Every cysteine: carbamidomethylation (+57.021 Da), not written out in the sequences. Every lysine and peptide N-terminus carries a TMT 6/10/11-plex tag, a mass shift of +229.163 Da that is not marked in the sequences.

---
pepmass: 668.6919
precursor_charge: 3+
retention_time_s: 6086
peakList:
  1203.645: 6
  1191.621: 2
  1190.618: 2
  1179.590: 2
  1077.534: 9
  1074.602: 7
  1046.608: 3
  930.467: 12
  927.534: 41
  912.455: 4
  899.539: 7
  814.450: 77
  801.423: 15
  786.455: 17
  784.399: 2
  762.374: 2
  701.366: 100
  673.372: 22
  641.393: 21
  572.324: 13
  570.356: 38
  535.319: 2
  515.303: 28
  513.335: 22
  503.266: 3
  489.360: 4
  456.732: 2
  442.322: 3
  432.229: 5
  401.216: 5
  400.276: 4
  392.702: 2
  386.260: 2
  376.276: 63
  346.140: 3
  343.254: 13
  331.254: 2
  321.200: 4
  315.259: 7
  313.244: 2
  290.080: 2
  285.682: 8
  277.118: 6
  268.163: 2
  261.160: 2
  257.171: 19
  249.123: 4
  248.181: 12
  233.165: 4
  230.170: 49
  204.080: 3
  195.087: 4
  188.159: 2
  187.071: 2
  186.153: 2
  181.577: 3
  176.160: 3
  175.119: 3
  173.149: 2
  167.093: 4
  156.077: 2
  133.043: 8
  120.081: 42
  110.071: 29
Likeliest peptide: LGDGELLFECAGHK 99%
Formula: C83[13C]8H144N20[15N]2O26S
Calculated monoisotopic mass: 2003.0552 Da
Mass error: -0.7 ppm
Share of listed intensity explained: 92%
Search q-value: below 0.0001
From protein: Angio-associated migratory cell protein (Aamp, J3QN89)
Protein positions: 123-136
Taxon: Mus musculus
Order not shown by the fragments: none
Peak assignments: 701.366 is b5; 814.450 is b6; 376.276 is y1; 230.170 is tag ion; 120.081 is imm F; 927.534 is b7; 570.356 is y3; 110.071 is imm H; 515.303 is b3; 513.335 is y2; 673.372 is a5; 641.393 is y4; 257.171 is y2(2+); 786.455 is a6; 801.423 is y5; 572.324 is b4; 343.254 is b1; 930.467 is y6; 1077.534 is y7; 285.682 is y3(2+); 133.043 is imm C(cam); 315.259 is a1; 899.539 is a7; 1074.602 is b8; 277.118 is FE internal; 1203.645 is b9; 401.216 is y5(2+); 400.276 is b2; 233.165 is LF-28 internal; 912.455 is y6-18; 167.093 is GH-28 internal; 195.087 is GH internal; 321.200 is y4(2+); 249.123 is FE-28 internal; 1046.608 is a8; 187.071 is GE internal; 261.160 is LF internal; 456.732 is y6-18(2+); 784.399 is y5-17; 1191.621 is y8+i; 392.702 is y5-17(2+); 1190.618 is y8; 290.080 is EC internal

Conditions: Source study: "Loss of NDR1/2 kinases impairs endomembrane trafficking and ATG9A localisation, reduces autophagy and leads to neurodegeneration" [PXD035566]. The sample was obtained from Mus musculus. Conditions of this sample: strain: C57BL/6J background; material: hippocampus; time: postnatal day 20; extract: total proteome (phospho-enrichment flow-through), high-pH reversed-phase fraction; tmt mix: 5 control and 5 Ndr1/2 double knockout hippocampi; fraction: high-pH fraction 4. Protein digestion was performed with trypsin. Precursors were fragmented using HCD; instrument: Orbitrap Eclipse.